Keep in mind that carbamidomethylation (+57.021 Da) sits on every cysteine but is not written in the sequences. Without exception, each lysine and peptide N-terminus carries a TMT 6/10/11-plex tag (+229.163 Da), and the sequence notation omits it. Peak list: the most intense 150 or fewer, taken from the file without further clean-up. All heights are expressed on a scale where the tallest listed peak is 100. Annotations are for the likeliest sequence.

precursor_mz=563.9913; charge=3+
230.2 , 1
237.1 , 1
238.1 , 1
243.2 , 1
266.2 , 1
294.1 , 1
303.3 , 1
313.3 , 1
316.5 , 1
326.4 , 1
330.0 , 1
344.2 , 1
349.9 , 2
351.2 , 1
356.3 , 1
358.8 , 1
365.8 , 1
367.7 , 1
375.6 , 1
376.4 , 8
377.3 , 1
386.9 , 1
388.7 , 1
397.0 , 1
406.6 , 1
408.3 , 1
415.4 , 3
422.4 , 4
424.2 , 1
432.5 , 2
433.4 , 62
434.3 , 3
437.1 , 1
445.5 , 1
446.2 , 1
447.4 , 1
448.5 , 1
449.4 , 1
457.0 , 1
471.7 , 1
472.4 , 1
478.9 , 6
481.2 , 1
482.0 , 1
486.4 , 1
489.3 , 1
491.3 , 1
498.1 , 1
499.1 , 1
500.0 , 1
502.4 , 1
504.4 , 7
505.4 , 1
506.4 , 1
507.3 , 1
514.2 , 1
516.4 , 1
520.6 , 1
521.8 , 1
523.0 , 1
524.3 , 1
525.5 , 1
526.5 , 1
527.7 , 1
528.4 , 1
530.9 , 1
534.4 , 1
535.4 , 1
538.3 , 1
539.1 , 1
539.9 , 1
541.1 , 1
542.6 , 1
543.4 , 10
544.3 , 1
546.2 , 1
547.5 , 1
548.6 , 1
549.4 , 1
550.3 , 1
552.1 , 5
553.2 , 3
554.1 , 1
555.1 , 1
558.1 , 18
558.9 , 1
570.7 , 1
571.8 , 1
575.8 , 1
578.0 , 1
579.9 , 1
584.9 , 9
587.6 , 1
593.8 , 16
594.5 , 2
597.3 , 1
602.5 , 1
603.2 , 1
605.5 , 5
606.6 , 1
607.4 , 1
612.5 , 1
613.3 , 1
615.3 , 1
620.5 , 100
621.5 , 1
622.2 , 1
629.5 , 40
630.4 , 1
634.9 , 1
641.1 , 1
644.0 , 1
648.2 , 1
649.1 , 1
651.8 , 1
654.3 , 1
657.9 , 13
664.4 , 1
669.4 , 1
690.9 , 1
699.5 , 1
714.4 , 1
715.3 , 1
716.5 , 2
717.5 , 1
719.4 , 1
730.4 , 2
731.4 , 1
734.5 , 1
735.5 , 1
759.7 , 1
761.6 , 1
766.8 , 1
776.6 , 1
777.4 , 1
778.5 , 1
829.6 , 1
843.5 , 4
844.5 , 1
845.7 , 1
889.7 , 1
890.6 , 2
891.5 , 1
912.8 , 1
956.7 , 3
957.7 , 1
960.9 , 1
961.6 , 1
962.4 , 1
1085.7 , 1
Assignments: y_1 (376.4), y_1 13C (377.3), b_5 2+ (422.4), y_2 (433.4), y_2 13C (434.3), b_6 2+ (478.9), y_3 (504.4), y_3 13C (505.4), b_7 2+ (543.4), parent-H2O 3+ (558.1), b_8-H2O 2+ (584.9), b_8 2+ (593.8), y_4 (605.5), y_4 13C (606.6), b_9-H2O 2+ (620.5), b_9 2+ (629.5), b_10 2+ (657.9), b_4 (730.4), b_4 13C (731.4), b_5 (843.5), b_5 13C (844.5), b_6 (956.7), b_6 13C (957.7)
Candidate: NEAWILETAGK
Confidence: near certain, 99%
Modified residues: only the fixed ones
Chemical formula: C71[13C]8H126N16[15N]2O22
Theoretical neutral mass: 1688.9503 Da
Share of listed intensity explained: 82%
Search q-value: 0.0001
From protein: Secernin-3 (SCRN3, Q0VDG4)
Organism: Homo sapiens
Observed mass: 1688.952 Da

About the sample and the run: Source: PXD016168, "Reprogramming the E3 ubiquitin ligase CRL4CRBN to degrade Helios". The sample derives from Homo sapiens. Recorded for this sample: run type: fraction series; strain: Jurkat; material: cells; health: T-cell acute lymphoblastic leukemia cell line; time: 4 hours; tmt channels: vehicle (DMSO) x3, ALV1 1 µM, ALV2 1 µM; fraction: 12. Protease for the digest: trypsin. Measured on Orbitrap Fusion Lumos (CID). Fragment masses are of low resolution, good to about 0.5 m/z.